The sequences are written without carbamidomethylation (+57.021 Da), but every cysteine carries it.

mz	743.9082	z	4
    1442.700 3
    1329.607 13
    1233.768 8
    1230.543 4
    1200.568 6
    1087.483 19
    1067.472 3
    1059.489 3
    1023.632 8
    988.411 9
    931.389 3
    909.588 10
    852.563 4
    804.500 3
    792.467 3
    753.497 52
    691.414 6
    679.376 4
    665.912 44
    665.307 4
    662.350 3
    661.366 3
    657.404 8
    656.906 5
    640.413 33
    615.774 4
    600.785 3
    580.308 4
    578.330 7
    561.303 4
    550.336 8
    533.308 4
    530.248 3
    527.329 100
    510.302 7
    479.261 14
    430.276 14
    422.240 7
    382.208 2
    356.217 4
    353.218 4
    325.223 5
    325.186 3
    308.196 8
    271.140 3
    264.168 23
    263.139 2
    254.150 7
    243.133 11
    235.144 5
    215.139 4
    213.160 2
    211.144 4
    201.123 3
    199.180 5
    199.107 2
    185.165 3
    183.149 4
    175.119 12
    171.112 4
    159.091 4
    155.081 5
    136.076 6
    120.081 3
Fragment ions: {"y1 +R": 175.119, "y4 +GVV": 430.276, "y5 +P": 527.329, "y5^2": 264.168, "y6 +L": 640.413, "y7 +I": 753.497, "y8 +V": 852.563, "y9 +G": 909.588, "y10 +N": 1023.632, "y12 +PL": 1233.768, "y13^2 +P": 665.912, "b2 +VY": 263.139, "b7": 931.389, "b8 +G": 988.411, "b9 +V": 1087.483, "b10 +L": 1200.568, "b10^2": 600.785, "b11 +E": 1329.607, "b11^2": 665.307, "b12 +L": 1442.700, "y5-NH3": 510.302, "y13-NH3^2": 657.404, "a2": 235.144, "a9": 1059.489, "internal PG": 155.081, "internal TP-CO": 171.112, "internal PL-CO": 183.149, "internal VL-CO": 185.165, "internal TP": 199.107, "internal VT": 201.123, "internal PL": 211.144, "internal VL": 213.160, "internal LE-CO": 215.139, "internal LE": 243.133, "internal PGV": 254.150, "internal NGV": 271.140, "internal PPL": 308.196, "internal PLN": 325.186, "internal PGVV": 353.218, "internal LEL": 356.217, "internal PLNG": 382.208, "internal PPLN": 422.240, "internal PPLNG": 479.261, "internal PPLNGV": 578.330, "imm(Y)": 136.076, "imm(W)": 159.091}
Candidate: VYWTHEDGVLELVTPPLNGVILPGVVR [near certain, 99%]
Modifications: none
Molecular formula: C139H218N34O38
Calculated mass: 2971.6171 Da
Precursor error: -4.5 ppm
Backbone bonds with an ion: 17 of 26
Organism: Homo sapiens
Measured neutral mass: 2971.604 Da

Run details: Organism(s): Homo sapiens. Peptide fragmentation: HCD.